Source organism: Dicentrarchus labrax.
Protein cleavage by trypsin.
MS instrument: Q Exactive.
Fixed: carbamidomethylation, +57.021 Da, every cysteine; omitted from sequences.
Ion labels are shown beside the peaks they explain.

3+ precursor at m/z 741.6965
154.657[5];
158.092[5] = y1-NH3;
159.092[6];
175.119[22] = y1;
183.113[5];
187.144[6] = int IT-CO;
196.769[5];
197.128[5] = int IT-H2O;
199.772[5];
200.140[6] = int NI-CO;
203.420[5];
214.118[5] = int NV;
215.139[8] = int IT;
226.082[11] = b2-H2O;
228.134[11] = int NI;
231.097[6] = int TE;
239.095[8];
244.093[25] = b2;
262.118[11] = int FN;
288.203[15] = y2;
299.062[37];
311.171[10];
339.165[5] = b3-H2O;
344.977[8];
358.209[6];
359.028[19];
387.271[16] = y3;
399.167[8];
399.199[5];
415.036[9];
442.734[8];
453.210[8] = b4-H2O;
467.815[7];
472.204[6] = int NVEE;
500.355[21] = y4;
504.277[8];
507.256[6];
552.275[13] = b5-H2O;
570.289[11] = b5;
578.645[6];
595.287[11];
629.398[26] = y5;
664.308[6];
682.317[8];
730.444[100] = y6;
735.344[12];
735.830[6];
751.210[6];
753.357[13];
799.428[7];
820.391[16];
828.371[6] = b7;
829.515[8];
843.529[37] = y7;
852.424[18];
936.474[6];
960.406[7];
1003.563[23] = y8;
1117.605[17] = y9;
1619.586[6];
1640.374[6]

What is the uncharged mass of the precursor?
2222.068 Da. Working: subtract the proton mass 1.00728 from the m/z, then multiply by 3.

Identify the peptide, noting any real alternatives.
ENINVEEMFNCITELVLR [0.99]

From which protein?
Ras-related protein Rab-35 (A0A8C4NHX9), residues 275 to 292.

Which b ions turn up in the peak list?
b2, b5 and b7.